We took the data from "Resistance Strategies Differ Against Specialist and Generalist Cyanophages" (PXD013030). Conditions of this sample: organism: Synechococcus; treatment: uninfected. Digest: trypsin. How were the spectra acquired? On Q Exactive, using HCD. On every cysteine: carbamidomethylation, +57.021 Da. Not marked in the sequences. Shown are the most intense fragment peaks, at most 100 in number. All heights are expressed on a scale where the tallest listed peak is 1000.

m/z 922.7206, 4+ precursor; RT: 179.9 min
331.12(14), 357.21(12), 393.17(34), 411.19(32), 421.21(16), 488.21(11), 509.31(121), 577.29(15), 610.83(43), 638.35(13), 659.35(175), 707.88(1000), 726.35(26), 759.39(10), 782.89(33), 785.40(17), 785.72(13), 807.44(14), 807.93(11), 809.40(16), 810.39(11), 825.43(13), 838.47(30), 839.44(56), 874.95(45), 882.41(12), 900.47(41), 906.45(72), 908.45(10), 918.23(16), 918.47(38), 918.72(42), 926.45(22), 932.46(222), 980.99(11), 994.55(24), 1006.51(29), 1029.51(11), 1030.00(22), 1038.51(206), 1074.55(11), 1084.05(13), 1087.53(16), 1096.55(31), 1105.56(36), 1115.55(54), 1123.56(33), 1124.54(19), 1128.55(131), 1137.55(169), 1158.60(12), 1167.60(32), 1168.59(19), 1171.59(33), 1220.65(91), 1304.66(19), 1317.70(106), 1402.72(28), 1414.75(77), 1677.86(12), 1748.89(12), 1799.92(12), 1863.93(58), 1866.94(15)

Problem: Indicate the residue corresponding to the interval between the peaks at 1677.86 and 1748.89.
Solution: A residue mass of 71.04, that of alanine (A), matches the observed gap of 71.03.

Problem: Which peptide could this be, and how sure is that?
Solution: DSERPEIVLQHM(ox)LIADPDPTPPPEGVSLEPPAPK
Posterior probability: 99%

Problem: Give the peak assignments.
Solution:
| m/z | ion |
|---|---|
| 357.21 | internal GVSL |
| 411.19 | internal PDPT |
| 421.21 | internal PPPE |
| 488.21 | b4 |
| 509.31 | y5 |
| 577.29 | internal PPPEGV |
| 610.83 | y12^2+ |
| 638.35 | y6 |
| 659.35 | y13^2+ |
| 707.88 | y14^2+ |
| 726.35 | b12^2+ |
| 782.89 | b13^2+ |
| 838.47 | y8 |
| 839.44 | b14^2+ |
| 874.95 | b15^2+ |
| 908.45 | b8-18 |
| 918.47 | prec-17^4+ |
| 918.72 | prec-17^4+ M+1 |
| 926.45 | b8 |
| 932.46 | b16^2+ |
| 980.99 | b17^2+ |
| 994.55 | y10 |
| 1029.51 | b18-18^2+ |
| 1030.00 | b18-18^2+ M+1 |
| 1038.51 | b18^2+ |
| 1128.55 | b20-18^2+ |
| 1137.55 | b20^2+ |
| 1167.60 | b10 |
| 1220.65 | y12 |
| 1304.66 | b11 |
| 1317.70 | y13 |
| 1414.75 | y14 |
| 1677.86 | b14 |
| 1748.89 | b15 |
| 1799.92 | b16-64 |
| 1863.93 | b16 |

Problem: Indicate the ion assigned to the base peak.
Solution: m/z 707.88 is identified as y14^2+, representing the last 14 residues (PPPEGVSLEPPAPK), charge 2+.